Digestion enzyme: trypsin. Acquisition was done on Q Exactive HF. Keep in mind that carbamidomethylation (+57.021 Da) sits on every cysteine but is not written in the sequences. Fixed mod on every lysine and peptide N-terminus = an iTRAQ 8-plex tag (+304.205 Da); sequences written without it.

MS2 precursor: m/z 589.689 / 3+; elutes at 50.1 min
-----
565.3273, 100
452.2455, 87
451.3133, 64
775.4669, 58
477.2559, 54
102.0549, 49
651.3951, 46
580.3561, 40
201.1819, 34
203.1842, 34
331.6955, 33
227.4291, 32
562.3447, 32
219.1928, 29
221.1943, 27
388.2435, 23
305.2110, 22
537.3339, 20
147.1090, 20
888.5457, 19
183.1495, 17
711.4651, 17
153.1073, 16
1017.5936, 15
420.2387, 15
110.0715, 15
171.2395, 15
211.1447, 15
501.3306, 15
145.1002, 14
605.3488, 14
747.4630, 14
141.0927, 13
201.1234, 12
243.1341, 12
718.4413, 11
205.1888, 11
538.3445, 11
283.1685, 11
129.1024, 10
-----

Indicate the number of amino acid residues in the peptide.
Length: 10 residues.

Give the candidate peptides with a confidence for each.
M[+15.9949]LPLLEVAEK
Match confidence: confident

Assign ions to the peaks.
- 102.05: immonium E
- 183.15: LP-CO internal
- 211.14: LP internal
- 243.13: LE internal
- 305.21: whole tag
- 451.31: y1
- 452.25: b1
- 501.33: b2-CH4SO
- 537.33: a2
- 562.34: y2-H2O
- 565.33: b2
- 580.36: y2
- 651.40: y3
- 711.47: b4-CH4SO
- 775.47: b4
- 888.55: b5
- 1017.59: b6

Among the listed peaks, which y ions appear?
y1, y2 and y3.

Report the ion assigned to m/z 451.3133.
Ion y1 is the peak at m/z 451.3133: the last residue (K), charge 1+.

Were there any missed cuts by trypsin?
No missed cleavages.

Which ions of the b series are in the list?
b1, b2, b4, b5 and b6.